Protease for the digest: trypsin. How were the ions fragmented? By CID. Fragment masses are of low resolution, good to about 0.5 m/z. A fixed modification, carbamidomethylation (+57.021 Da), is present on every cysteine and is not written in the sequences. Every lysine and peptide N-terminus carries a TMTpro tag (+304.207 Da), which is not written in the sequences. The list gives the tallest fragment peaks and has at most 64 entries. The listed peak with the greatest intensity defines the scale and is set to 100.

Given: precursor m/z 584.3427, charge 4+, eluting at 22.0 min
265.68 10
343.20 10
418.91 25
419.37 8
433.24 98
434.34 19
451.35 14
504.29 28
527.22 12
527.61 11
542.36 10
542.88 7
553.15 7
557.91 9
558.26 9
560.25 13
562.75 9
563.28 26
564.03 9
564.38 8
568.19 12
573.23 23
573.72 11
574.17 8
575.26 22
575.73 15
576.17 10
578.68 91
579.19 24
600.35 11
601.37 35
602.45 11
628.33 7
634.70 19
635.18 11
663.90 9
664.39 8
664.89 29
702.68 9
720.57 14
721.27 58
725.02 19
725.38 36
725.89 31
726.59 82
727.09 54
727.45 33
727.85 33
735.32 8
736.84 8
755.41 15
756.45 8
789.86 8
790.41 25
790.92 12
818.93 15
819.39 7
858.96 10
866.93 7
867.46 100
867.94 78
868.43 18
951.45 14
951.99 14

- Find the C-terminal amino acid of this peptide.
  Arginine, i.e. R.

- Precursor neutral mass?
  2333.342 Da, the result of (m/z minus 1.00728) times 4.

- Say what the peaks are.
  343.20 → y3
628.33 → y5
725.38 → y6
790.41 → y11^2
818.93 → y12^2
867.46 → y13^2
578.68 → y13^3
951.99 → y15^2
433.24 → b1
601.37 → b3
755.41 → b5
434.34 → b1+i
602.45 → b3+i
756.45 → b5+i

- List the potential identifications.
  QPAPGPVEKPPREPAR [firm, 99%]